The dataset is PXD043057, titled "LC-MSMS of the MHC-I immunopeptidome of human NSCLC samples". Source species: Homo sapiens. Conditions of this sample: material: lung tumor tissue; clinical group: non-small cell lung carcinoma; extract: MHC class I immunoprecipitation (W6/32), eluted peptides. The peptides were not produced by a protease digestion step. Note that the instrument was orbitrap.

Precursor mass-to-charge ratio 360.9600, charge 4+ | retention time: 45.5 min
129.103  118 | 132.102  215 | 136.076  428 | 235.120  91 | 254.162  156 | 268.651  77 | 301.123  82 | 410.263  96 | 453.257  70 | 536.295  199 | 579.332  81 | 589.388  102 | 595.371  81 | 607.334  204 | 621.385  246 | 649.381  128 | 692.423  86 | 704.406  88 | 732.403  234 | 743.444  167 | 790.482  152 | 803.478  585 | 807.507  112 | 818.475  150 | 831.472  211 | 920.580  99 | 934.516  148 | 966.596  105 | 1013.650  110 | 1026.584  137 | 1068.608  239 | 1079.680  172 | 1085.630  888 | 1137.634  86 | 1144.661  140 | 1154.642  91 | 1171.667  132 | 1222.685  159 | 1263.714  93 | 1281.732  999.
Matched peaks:
132.10 y1
934.52 y8
254.16 b2
410.26 b3
1085.63 b9
743.44 b6-17
1068.61 b9-17
1154.64 b10-18
Best hit: RPRPPRPLDSHL (90%)
Mods: none
Calculated monoisotopic mass: 1439.8110 Da
Precursor error: -0.0 ppm
Matched intensity: 26%
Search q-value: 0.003
Observed mass: 1439.811 Da
Order taken from the database: R1-P2, P5-D9, S10-H11